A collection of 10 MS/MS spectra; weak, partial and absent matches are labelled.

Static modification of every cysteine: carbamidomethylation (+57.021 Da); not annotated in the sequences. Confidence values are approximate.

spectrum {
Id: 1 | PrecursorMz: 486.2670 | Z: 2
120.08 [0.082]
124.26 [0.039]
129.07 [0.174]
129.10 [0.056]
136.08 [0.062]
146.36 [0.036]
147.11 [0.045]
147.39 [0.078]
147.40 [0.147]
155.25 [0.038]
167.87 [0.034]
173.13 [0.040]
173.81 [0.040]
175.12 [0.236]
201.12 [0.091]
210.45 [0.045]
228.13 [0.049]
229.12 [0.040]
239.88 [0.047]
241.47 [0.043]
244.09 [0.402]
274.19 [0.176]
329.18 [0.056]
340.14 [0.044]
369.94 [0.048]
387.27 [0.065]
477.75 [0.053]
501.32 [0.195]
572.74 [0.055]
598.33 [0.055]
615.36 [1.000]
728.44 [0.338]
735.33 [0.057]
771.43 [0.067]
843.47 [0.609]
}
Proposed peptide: NEINNVLR
Posterior probability: 0.90
Molecular formula: C40H70N14O14
Calculated mass: 970.5196 Da
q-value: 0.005
Neutral mass: 970.519 Da
Peak labels: {"y1+": 175.12, "y3+": 387.27, "y4+": 501.32, "y5+": 615.36, "y6+": 728.44, "b2+": 244.09, "y5-NH3+": 598.33, "a3+": 329.18, "int. IN": 228.13}

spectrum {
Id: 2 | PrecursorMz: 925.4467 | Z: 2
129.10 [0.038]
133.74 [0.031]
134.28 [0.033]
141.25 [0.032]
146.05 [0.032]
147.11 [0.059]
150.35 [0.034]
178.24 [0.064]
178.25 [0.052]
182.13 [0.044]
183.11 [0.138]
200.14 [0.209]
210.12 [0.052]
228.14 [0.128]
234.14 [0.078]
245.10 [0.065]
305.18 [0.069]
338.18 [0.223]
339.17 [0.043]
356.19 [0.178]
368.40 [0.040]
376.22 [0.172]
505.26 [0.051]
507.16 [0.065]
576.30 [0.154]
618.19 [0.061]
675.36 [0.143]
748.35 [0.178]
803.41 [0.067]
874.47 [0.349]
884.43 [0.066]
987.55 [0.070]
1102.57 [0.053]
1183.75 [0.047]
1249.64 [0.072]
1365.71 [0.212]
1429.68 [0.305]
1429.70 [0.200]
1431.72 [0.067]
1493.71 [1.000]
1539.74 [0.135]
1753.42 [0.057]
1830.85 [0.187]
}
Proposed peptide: unidentified
Neutral mass: 1848.879 Da

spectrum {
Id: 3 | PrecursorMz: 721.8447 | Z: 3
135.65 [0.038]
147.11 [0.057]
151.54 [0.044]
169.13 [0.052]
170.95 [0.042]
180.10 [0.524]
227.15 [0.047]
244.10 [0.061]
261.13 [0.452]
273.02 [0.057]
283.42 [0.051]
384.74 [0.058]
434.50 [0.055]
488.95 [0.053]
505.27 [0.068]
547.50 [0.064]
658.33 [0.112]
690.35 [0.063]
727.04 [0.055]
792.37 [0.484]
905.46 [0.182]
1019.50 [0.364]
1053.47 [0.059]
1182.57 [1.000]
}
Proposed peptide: not identified
Neutral mass: 2162.512 Da

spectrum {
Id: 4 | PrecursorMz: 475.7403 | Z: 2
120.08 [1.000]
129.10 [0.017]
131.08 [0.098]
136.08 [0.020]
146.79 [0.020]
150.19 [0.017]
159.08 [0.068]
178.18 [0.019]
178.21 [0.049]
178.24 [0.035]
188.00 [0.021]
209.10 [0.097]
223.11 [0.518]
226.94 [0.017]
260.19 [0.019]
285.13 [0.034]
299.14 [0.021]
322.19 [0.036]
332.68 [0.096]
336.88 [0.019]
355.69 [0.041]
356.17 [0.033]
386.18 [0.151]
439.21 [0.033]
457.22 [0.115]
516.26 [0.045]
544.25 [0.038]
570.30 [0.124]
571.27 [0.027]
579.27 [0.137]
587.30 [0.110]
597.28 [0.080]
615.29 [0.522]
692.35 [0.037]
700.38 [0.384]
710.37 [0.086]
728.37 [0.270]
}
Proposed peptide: GTTFHAIFG
Posterior probability: 0.25
Other possibilities: GTTFHALFG - 0.25
Neutral mass: 949.466 Da
Peak labels, assuming the first: {"y2+": 223.11, "b2+": 159.08, "b5+": 544.25, "b6+": 615.29, "b7+": 728.37, "b6-H2O+": 597.28, "b6-H2O++": 299.14, "b7-H2O+": 710.37, "b7-H2O++": 355.69, "a2+": 131.08, "a5+": 516.26, "a6+": 587.30, "a7+": 700.38, "int. HA": 209.10, "int. FH": 285.13, "int. HAI": 322.19, "int. FHA": 356.17, "int. TFH": 386.18, "int. TFHA": 457.22, "immonium F": 120.08}

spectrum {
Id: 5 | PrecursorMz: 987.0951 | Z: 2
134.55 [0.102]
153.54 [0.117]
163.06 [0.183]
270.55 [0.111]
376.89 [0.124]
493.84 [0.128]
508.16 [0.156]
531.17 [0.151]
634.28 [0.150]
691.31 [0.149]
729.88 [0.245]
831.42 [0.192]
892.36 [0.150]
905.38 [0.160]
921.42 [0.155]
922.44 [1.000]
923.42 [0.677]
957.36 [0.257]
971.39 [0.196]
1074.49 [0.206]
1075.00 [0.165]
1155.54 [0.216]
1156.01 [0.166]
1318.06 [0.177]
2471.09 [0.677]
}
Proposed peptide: [Acetyl]-M[Oxidation]AISITRLTLSLLIITR
Posterior probability: 0.35
Neutral mass: 1972.176 Da
Peak labels: {"b7+": 831.42}

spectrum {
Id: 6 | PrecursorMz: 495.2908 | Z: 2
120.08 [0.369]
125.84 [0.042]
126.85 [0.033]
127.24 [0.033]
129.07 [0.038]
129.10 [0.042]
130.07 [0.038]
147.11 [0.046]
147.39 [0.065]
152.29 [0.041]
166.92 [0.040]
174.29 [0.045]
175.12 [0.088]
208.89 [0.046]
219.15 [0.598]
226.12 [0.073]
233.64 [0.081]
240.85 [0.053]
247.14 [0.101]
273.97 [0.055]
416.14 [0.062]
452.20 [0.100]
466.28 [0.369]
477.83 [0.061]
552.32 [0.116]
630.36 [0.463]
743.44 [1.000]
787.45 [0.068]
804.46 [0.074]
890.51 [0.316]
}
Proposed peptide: no peptide assigned
Neutral mass: 988.567 Da

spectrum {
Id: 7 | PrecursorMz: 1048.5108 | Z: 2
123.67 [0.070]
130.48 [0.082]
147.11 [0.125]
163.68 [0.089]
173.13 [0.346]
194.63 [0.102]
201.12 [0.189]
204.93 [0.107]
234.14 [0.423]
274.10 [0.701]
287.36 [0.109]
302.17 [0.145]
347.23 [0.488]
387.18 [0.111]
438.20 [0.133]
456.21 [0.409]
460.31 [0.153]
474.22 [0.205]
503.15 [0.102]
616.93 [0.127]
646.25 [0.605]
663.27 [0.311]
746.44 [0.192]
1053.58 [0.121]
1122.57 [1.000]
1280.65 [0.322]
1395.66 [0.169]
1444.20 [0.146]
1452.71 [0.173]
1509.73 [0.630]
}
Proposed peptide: no confident match
Neutral mass: 2095.007 Da

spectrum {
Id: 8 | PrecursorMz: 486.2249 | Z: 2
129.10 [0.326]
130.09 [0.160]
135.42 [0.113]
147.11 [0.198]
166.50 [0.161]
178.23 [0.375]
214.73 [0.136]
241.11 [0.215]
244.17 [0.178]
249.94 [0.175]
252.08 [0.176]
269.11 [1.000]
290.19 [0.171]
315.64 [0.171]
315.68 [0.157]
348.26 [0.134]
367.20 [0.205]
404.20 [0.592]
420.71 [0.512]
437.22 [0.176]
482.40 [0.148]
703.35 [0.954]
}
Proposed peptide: MHLGEPCK
Posterior probability: 0.90
Molecular formula: C40H66N12O12S2
Calculated mass: 970.4365 Da
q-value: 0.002
Source protein: Carboxypeptidase D-like isoform X1 (LOC113502763, A0A7E5WJC2)
Species: Trichoplusia ni
Neutral mass: 970.435 Da
Peak labels: {"y1+": 147.11, "y3+": 404.20, "y6+": 703.35, "y7++": 420.71, "b2+": 269.11, "y1-H2O+": 129.10, "y1-NH3+": 130.09, "a2+": 241.11, "int. HLGE": 437.22}

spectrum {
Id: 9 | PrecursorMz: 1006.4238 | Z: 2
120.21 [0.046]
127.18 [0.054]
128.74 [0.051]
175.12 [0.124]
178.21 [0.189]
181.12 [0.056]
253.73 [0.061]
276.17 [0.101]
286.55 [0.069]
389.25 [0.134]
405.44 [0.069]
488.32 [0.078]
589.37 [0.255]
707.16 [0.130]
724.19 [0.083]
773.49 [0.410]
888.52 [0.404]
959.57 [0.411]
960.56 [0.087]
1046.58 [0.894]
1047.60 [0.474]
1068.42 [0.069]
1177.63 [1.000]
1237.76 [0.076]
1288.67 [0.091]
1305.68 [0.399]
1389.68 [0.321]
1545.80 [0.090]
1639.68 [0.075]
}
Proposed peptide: unidentified
Neutral mass: 2010.833 Da

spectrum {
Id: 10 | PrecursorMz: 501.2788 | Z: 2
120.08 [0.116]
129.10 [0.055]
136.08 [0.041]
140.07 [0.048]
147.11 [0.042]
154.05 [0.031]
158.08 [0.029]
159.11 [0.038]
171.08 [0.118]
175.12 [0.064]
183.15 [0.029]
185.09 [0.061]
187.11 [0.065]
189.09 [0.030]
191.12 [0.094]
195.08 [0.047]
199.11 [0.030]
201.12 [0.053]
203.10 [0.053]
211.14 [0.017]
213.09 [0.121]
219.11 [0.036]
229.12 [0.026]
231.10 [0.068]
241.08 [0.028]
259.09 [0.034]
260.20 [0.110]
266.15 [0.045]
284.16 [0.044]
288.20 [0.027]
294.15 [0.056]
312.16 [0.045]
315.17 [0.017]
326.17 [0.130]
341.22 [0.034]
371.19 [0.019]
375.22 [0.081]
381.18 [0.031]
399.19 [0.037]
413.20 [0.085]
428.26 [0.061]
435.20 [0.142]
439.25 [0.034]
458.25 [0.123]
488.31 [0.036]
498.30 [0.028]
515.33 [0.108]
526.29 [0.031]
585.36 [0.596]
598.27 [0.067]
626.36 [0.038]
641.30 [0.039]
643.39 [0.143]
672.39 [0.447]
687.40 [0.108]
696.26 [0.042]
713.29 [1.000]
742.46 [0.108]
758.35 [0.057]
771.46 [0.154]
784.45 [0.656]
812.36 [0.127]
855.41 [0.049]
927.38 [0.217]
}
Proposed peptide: ETVSPIDLK
Posterior probability: 0.99
Molecular formula: C44H76N10O16
Calculated mass: 1000.5441 Da
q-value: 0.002
Neutral mass: 1000.543 Da
Peak labels: {"y1+": 147.11, "y2+": 260.20, "y3+": 375.22, "y4+": 488.31, "y5+": 585.36, "y6+": 672.39, "y7+": 771.46, "b2+": 231.10, "y1-H2O+": 129.10, "b2-H2O+": 213.09, "b3-H2O+": 312.16, "b4-H2O+": 399.19, "a2+": 203.10, "int. VSP-H2O": 266.15, "int. VSP": 284.16, "int. PID": 326.17, "int. SPID": 413.20, "int. PIDL": 439.25}

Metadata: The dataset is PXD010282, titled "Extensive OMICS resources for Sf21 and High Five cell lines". The study covers Spodoptera frugiperda and Trichoplusia ni. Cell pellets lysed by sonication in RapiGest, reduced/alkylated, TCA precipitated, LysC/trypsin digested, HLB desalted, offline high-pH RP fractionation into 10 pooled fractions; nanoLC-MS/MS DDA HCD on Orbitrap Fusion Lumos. Protein cleavage by trypsin. Peaks come from MaxQuant's processed lists, in which most multiply charged fragments are given as 1+.